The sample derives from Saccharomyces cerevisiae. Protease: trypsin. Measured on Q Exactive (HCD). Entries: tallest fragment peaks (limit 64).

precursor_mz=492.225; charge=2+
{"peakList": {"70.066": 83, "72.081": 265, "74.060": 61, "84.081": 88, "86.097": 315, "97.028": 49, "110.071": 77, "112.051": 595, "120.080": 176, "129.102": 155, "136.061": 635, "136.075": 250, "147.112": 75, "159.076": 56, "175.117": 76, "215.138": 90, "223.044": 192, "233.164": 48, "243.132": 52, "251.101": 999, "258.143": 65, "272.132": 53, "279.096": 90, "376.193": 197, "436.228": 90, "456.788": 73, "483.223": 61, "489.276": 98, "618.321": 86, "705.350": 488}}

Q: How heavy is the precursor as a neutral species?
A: Evaluating 2 × (m/z − 1.00728) gives 982.435 Da.

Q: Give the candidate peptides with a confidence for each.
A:
* DYSELSNR - 0.99

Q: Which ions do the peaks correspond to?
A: 86.097 imm L/I, 136.075 imm Y, 175.117 y1, 215.138 int. EL-CO, 243.132 int. EL, 251.101 a2, 272.132 y2-NH3, 279.096 b2, 376.193 y3, 483.223 precursor-H2O++, 489.276 y4, 618.321 y5, 705.350 y6

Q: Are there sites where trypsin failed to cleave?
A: Count: 0.

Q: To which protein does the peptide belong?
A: SWI5-dependent HO expression protein 3 (SHE3, P38272), residues 115 to 122.

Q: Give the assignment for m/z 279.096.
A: You are looking at b2 at m/z 279.096, which corresponds to the first 2 residues (DY), charge 1+.